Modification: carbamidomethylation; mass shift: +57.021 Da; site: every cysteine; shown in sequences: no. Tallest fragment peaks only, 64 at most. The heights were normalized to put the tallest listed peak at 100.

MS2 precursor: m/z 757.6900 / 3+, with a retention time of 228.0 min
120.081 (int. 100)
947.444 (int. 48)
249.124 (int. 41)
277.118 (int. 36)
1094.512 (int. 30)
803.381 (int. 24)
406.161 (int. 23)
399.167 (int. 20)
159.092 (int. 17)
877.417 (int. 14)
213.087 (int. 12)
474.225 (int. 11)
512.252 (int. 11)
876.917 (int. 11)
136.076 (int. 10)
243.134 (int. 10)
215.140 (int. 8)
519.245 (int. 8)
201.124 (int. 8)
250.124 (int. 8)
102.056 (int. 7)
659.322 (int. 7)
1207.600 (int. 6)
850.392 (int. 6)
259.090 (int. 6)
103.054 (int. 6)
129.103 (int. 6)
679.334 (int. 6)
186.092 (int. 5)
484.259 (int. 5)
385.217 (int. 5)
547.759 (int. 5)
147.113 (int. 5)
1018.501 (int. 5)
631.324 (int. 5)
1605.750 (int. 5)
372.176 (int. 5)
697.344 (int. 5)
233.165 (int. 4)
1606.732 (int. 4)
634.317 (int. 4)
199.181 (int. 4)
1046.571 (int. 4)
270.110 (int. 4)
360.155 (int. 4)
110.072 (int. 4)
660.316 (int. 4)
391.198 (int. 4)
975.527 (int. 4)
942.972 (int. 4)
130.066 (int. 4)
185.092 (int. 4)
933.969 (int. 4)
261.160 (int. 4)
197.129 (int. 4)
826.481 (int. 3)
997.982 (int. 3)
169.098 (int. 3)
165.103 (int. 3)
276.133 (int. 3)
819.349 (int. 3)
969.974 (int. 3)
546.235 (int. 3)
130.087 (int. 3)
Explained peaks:
m/z 120.081: Imm-F
m/z 947.444: y8
m/z 249.124: a2
m/z 277.118: b2
m/z 1094.512: y9
m/z 803.381: y13^2
m/z 406.161: b3
m/z 399.167: internal-PDW
m/z 159.092: Imm-W
m/z 877.417: y14^2 isotope
m/z 213.087: internal-PD
m/z 474.225: y8^2
m/z 512.252: internal-PDWI
m/z 876.917: y14^2
m/z 243.134: internal-EL
m/z 215.140: internal-EL-28
m/z 519.245: b4
m/z 102.056: Imm-E
m/z 659.322: internal-PDWIF
m/z 1207.600: y10
m/z 850.392: y7
m/z 129.103: y1-18
m/z 547.759: y9^2
m/z 147.113: y1
m/z 1605.750: y13
m/z 372.176: internal-EEL
m/z 697.344: y11^2
m/z 233.165: internal-LF-28
m/z 634.317: y5
m/z 360.155: internal-FPD
m/z 185.092: internal-PS
m/z 261.160: internal-LF
m/z 997.982: y16^2
m/z 546.235: internal-FPDW
m/z 130.087: y1-17
Candidate peptides:
1. FEELFPDWIFPSESERDK (near certain)
Mods: none; Cleavages seen: 11 of 17; Taxon: Homo sapiens; Observed mass: 2270.048 Da; Order not shown by the fragments: F1-E2, P6-D7, S12-E13, S14-D17

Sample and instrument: The sample originates from Homo sapiens. The sample: material: cells; extract: HLA class I bound peptides (immunoprecipitation); fraction: SCX fraction 2. Fragmentation = HCD.